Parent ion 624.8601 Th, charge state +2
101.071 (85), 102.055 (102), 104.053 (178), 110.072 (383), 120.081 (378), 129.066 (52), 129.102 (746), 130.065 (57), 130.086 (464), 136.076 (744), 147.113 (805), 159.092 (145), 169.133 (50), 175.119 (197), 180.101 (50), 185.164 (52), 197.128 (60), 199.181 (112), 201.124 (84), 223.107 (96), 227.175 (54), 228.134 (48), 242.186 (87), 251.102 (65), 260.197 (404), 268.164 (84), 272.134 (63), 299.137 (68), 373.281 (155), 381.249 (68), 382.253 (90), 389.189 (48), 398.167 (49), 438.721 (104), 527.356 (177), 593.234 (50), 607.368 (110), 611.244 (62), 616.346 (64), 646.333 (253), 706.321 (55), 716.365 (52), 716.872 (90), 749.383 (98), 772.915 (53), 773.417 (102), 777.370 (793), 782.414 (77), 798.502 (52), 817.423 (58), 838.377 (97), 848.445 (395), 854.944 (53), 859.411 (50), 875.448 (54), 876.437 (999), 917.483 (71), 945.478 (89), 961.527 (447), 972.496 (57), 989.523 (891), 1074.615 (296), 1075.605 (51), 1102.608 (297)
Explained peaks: y1 +K 147.113 | y2 +L 260.197 | y3 +L 373.281 | b2 +RD 272.134 | b6 646.333 | b7 +M 777.370 | b7^2 389.189 | b8 +V 876.437 | b8^2 438.721 | b9 +L 989.523 | b10 +L 1102.608 | y1-18 129.102 | y1-17 130.086 | y2-18 242.186 | b8-17 859.411 | b9-17 972.496 | a8 848.445 | a9 961.527 | a10 1074.615 | precursor-17^2 616.346 | internal LL-28 199.181 | internal LL 227.175 | imm M 104.053 | imm F 120.081
Candidate: RDIFGGMVLLK - very strong
Elemental formula: C57H97N15O14S
Error: -0.3 ppm
Explained intensity: 67%
Bond coverage: 6 of 10
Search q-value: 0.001
Protein match: Long-chain fatty acid transport protein 4 (Slc27a4, Q91VE0)
Protein positions: 51-61
Protein's organism: Mus musculus

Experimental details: The sample was sourced from Mus musculus. The sample: genotype: wild type; material: intestine; extract: integral membrane fraction (carbonate-extracted); time: adult. Proteins were subjected to digestion with trypsin.